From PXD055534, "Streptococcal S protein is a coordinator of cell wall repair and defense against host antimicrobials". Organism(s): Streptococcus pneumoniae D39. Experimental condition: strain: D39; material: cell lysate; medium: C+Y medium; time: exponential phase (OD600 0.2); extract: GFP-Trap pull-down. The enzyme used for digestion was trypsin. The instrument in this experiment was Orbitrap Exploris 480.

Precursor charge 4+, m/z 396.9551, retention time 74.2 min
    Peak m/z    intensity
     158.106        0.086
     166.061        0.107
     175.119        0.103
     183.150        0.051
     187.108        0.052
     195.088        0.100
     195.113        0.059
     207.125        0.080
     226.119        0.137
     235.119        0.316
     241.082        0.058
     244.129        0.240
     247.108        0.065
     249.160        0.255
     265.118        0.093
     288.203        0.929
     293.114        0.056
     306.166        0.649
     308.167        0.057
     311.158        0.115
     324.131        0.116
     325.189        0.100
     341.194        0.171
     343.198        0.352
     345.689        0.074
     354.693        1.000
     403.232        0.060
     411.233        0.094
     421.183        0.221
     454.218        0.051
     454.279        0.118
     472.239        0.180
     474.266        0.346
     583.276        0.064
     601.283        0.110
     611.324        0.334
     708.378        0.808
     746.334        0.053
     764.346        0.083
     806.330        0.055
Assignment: KDVEEYIPHADLR
Est. probability: 99%
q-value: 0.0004 | Source protein: Small ribosomal subunit protein uS9 (rpsI, Q04MF5) | Taxon: Streptococcus pneumoniae | Observed mass: 1583.791 Da
Labelled peaks: 354.693: y6^2+ | 288.203: y2 | 708.378: y6 | 306.166: y5^2+ | 343.198: b3 | 474.266: y4 | 611.324: y5 | 235.119: int. PH | 244.129: b2 | 421.183: int. PHAD | 472.239: b4 | 226.119: b2-H2O | 324.131: int. HAD | 601.283: b5 | 175.119: y1 | 325.189: b3-H2O | 411.233: y7^2+ | 265.118: int. EY-CO | 764.346: b6 | 207.125: int. PH-CO | 345.689: y6-H2O^2+ | 583.276: b5-H2O | 403.232: y3 | 293.114: int. EY | 746.334: b6-H2O